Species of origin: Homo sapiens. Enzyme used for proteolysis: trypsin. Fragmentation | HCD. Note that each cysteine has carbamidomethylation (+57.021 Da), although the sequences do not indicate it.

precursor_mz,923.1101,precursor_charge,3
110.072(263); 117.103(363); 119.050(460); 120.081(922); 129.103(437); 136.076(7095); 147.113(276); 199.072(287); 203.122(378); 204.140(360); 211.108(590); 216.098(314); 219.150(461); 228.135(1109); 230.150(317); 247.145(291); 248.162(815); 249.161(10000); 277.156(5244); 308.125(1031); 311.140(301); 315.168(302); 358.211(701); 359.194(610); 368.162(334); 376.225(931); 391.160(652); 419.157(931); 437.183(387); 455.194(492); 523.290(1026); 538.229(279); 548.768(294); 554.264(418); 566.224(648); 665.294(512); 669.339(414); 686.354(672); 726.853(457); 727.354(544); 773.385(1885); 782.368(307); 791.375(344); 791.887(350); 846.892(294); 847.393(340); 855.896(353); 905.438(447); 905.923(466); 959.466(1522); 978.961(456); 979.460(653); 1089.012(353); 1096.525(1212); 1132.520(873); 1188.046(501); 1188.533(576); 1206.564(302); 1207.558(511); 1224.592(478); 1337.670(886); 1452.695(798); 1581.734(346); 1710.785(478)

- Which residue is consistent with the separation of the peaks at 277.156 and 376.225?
  The gap amounts to 99.069; the matching residue is valine (V) at residue mass 99.068.

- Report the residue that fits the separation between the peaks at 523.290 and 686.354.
  They sit 163.064 apart, and that matches tyrosine (Y) (residue mass 163.063).

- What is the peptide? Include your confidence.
  YIVQSGYFVEEN[Deamidated]LQHWSYFQTK, 99%

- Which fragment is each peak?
  110.07 → immonium H
120.08 → immonium F
129.10 → y1-H2O
136.08 → immonium Y
147.11 → y1
216.10 → internal QS
219.15 → internal FV-CO
228.14 → internal VQ
230.15 → y2-H2O
247.15 → internal FV
248.16 → y2
249.16 → a2
277.16 → b2
308.13 → internal SGY
311.14 → internal YF
315.17 → internal VQS
358.21 → b3-H2O
359.19 → y3-NH3
368.16 → internal GYF
376.23 → b3
437.18 → internal WSY
455.19 → internal SGYF
523.29 → y4
548.77 → y8 2+
669.34 → y10 2+
686.35 → y5
726.85 → y11 2+
727.35 → y11 2+ iso1
773.39 → y6
782.37 → y12-H2O 2+
791.38 → y12 2+
846.89 → y13-H2O 2+
847.39 → y13-H2O 2+ iso1
855.90 → y13 2+
905.44 → y14 2+
959.47 → y7
978.96 → y15 2+
979.46 → y15 2+ iso1
1089.01 → y17 2+
1096.53 → y8
1132.52 → y18 2+
1188.05 → b19-NH3 2+
1206.56 → y9-H2O
1207.56 → y9-NH3
1224.59 → y9
1337.67 → y10
1452.70 → y11
1581.73 → y12
1710.79 → y13

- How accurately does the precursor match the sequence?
  Since the calculated m/z is 923.1061, the error works out to +4.3 ppm.

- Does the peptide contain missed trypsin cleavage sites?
  The peptide contains none.

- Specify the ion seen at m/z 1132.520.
  The ion observed at m/z 1132.520 is y18 2+. It represents the last 18 residues (SGYFVEENLQHWSYFQTK), charge 2+.